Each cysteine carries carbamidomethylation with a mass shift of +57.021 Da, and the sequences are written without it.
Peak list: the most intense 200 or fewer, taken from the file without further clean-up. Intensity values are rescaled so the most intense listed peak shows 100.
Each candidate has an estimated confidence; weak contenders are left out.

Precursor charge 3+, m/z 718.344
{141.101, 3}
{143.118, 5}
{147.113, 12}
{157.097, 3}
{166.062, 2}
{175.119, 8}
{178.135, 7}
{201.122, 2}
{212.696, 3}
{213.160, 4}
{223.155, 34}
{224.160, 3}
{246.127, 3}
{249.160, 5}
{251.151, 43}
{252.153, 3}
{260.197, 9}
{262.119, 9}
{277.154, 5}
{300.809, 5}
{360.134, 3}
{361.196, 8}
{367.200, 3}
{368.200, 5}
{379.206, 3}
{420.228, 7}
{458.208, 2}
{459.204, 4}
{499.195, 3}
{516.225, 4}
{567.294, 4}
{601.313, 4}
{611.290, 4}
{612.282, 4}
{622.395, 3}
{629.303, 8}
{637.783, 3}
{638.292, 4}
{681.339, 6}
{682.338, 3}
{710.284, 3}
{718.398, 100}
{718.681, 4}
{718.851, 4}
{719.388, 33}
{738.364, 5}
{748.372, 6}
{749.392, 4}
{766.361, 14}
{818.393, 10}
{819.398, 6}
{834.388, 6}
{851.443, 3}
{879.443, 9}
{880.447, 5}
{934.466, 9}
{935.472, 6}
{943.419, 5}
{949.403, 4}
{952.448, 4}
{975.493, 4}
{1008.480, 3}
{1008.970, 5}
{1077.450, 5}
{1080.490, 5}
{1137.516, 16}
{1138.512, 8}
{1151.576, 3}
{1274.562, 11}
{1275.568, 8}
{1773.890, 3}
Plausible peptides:
1. HLQSYHIHGFDHNFCLK [99%]
Modified residues: only the fixed ones; Molecular formula: C98H137N29O25S; Theoretical neutral mass: 2152.0061 Da; Protein match: Galactose mutarotase (Galm, Q66HG4); Position in protein: 233-249; Neutral mass: 2152.010 Da; Residues the ladder does not order: S4-Y5, F10-D11
Matched peaks:
147.11 y1
223.16 a2
224.16 a2 isotope
251.15 b2
252.15 b2 isotope
260.20 y2
262.12 int(NF)
361.20 b3-H2O
379.21 b3
420.23 y3
458.21 y7-H2O^2+
567.29 y4
611.29 b5-H2O
612.28 b5-NH3
629.30 b5
637.78 y10^2+
681.34 y5
682.34 y5 isotope
738.36 a6
766.36 b6
818.39 y6
819.40 y6 isotope
879.44 b7
880.45 b7 isotope
943.42 y15-NH3^2+
1008.48 y16^2+
1080.49 y8
1137.52 y9
1138.51 y9 isotope
1274.56 y10
1275.57 y10 isotope

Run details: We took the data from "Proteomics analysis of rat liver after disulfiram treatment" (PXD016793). Derived from Rattus norvegicus. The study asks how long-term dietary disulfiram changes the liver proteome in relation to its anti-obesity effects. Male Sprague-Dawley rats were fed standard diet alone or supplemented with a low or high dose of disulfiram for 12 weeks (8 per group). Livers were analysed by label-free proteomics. Conditions of this sample: strain: Sprague-Dawley; material: liver; treatment: none (standard diet alone); dose: 0 mg/kg body weight; medium: standard diet; time: 12 weeks. Digestion was done with trypsin. The instrument in this experiment was Q Exactive; ions were fragmented by HCD.